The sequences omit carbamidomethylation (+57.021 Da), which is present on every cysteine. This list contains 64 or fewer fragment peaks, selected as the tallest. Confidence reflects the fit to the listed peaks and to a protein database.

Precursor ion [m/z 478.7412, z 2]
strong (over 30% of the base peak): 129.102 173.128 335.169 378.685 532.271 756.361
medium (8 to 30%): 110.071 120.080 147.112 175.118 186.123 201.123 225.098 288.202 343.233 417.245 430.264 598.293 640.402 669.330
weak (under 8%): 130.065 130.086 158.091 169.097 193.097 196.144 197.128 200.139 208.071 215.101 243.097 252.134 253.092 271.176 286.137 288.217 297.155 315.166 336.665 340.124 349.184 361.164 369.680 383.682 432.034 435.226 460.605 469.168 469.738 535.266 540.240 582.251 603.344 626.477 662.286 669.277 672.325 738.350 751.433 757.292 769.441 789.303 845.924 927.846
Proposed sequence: SLSHDELR
Est. probability: 0.99
Chemical formula: C39H65N13O15
Calculated mass: 955.4723 Da
Precursor error: -4.7 ppm
Intensity explained: 68%
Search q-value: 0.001
Protein match: Protein translocase subunit SecA (secA, A5F9W6)
Protein positions: 39-46
Assignments:
175.118,y1
288.202,y2
417.245,y3
532.271,y4
669.330,y5
335.169,y5^2
756.361,y6
378.685,y6^2
435.226,y7^2
201.123,b2
540.240,b5
669.277,b6
158.091,y1-NH3
271.176,y2-NH3
738.350,y6-H2O
369.680,y6-H2O^2
173.128,a2
469.738,precursor-H2O^2
225.098,internal SH
253.092,internal HD
340.124,internal SHD
469.168,internal SHDE
110.071,immonium H

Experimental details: This sample is of Flavobacterium johnsoniae UW101 origin. Recorded for this sample: strain: UW101; extract: SDS-PAGE gel bands, trypsin digest. Proteins were digested with trypsin. Data acquired on Orbitrap Fusion Lumos.